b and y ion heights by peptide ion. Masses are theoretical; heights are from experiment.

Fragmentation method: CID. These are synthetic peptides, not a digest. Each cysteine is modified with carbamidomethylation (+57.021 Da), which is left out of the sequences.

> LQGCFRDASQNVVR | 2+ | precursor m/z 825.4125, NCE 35
242.150/26 (b2+)|274.187/40 (y2+)|299.171/23 (b3+)|373.256/31 (y3+)|387.217/2 (y7++)|439.203/5 (b7++)|459.202/16 (b4+)|487.299/71 (y4+)|
518.237/12 (b9++)|522.781/18 (y9++)|582.267/48 (b10++)|596.315/67 (y10++)|606.270/14 (b5+)|615.357/77 (y5+)|639.288/76 (b11++)|676.330/33 (y11++)|
688.822/100 (b12++)|702.389/178 (y6+)|704.841/159 (y12++)|738.357/23 (b13++)|762.372/268 (b6+)|768.870/25 (y13++)|773.426/999 (y7+)|877.398/730 (b7+)|
888.453/286 (y8+)|948.436/71 (b8+)|1035.468/53 (b9+)|1044.554/8 (y9+)|1163.526/80 (b10+)|1191.623/7 (y10+)|1277.569/70 (b11+)|1351.654/3 (y11+)|
1376.638/104 (b12+)|1408.675/1 (y12+)|1475.706/273 (b13+)

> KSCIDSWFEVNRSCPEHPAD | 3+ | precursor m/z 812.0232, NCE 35
245.128/4 (b4++)|302.135/130 (y3+)|333.148/2 (y6++)|346.158/12 (b6++)|376.165/24 (b3+)|413.163/11 (y7++)|439.194/26 (y4+)|439.197/26 (b7++)|
489.249/16 (b4+)|534.730/18 (y9++)|568.236/15 (y5+)|577.253/36 (b9++)|591.751/19 (y10++)|604.276/63 (b5+)|626.787/25 (b10++)|641.286/37 (y11++)|
665.289/76 (y6+)|691.308/24 (b6+)|705.807/51 (y12++)|761.859/110 (b12++)|805.375/3 (b13++)|825.320/12 (y7+)|872.381/33 (y14++)|877.387/42 (b7+)|
885.390/67 (b14++)|912.352/18 (y8+)|915.897/167 (y15++)|933.917/52 (b15++)|973.410/68 (y16++)|998.438/147 (b16++)|1024.456/22 (b8+)|1029.952/56 (y17++)|
1066.968/999 (b17++)|1068.453/210 (y9+)|1109.968/61 (y18++)|1115.494/11 (b18++)|1153.484/466 (y19++)|1153.498/466 (b9+)|1182.496/13 (y10+)|1252.567/19 (b10+)|
1281.564/14 (y11+)|1366.610/8 (b11+)|1410.607/4 (y12+)|1995.869/4 (b16+)

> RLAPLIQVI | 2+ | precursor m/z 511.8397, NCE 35
231.170/206 (y2+)|270.192/4 (b2+)|276.187/1 (b5++)|332.729/29 (b6++)|341.230/126 (b3+)|359.229/88 (y3+)|396.758/154 (b7++)|446.292/999 (b8++)|
472.313/22 (y4+)|551.366/34 (b5+)|585.397/1 (y5+)|664.450/154 (b6+)|682.450/91 (y6+)|753.487/4 (y7+)|792.509/480 (b7+)|866.571/1 (y8+)|
891.577/43 (b8+)